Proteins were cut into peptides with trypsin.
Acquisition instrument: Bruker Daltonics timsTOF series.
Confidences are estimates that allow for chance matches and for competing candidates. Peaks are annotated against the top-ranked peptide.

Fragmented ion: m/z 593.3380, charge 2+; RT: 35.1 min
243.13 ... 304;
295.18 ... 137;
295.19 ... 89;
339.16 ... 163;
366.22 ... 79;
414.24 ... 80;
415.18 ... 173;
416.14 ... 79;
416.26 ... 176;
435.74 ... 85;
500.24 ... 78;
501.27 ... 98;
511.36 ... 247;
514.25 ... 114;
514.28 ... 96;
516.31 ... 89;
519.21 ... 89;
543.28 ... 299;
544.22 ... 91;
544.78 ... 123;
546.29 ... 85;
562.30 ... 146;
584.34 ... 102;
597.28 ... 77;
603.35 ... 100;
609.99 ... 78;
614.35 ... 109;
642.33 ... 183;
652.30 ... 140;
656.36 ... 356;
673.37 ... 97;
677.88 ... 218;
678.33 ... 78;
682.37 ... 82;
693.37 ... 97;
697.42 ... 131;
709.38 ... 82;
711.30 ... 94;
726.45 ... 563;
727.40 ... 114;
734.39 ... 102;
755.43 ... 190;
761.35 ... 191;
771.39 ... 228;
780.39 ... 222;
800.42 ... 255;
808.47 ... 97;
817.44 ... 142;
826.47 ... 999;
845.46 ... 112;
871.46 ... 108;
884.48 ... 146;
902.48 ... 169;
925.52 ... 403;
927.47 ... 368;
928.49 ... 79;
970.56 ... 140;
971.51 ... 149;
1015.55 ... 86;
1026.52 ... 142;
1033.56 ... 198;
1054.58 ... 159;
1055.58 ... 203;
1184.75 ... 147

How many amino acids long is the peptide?
11 residues in total.

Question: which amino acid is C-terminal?
L/I (leucine or isoleucine).

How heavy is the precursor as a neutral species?
1184.661 Da [(m/z − 1.00728) × 2].

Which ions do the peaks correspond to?
y8 (902.48) | b5 (511.36) | b7 +GE (697.42) | b8 +E (826.47) | b10 +VE (1054.58) | y2-H2O (243.13) | y8-H2O (884.48) | p-H2O^2 (584.34) | int(KVGE) (414.24) | int(VGEE) (415.18)

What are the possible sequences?
1. GIIKVGEEVEI, 99%

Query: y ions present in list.
y8.

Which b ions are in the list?
b5, b7, b8 and b10.